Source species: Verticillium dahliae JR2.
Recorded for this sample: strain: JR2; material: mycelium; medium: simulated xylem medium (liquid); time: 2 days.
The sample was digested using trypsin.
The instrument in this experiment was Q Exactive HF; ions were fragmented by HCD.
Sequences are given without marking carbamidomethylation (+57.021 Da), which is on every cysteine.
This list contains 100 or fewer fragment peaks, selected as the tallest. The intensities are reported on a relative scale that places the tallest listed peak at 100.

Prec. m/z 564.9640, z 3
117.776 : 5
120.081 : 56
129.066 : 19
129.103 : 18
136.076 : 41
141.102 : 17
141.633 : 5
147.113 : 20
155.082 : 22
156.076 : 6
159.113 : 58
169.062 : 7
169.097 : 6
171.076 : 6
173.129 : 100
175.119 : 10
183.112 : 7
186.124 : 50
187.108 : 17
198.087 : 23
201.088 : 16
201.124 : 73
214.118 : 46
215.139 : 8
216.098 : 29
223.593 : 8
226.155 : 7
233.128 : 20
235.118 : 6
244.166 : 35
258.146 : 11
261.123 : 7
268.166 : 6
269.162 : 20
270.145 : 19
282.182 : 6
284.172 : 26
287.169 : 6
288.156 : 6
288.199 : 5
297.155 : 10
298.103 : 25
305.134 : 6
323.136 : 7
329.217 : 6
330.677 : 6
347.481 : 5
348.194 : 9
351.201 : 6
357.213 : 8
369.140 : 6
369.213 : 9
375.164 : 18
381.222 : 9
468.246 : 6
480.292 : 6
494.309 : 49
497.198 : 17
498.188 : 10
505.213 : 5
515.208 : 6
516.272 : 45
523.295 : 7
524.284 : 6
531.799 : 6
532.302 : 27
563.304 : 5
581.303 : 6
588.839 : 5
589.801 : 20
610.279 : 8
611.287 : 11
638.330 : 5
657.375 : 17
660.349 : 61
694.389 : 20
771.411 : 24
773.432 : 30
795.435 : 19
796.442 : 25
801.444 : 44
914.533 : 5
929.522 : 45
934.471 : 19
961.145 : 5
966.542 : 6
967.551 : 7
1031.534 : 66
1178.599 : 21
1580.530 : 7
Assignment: GASVTVFPYNYPIHK - 0.99
Modifications: none; Formula: C81H117N19O21; Error: +1.8 ppm; Explained intensity: 34%
Fragment ions:
  147.113 y1
  284.172 y2
  494.309 y4
  657.375 y5
  771.411 y6
  934.471 y7
  1031.534 y8
  516.272 y8 2+
  1178.599 y9
  589.801 y9 2+
  129.066 b2
  216.098 b3
  129.103 y1-H2O
  198.087 b3-H2O
  297.155 b4-H2O
  258.146 internal ASV
  270.145 internal SVT-H2O
  288.156 internal SVT
  348.194 internal TVF
  375.164 internal PYN
  120.081 imm(F)
  136.076 imm(Y)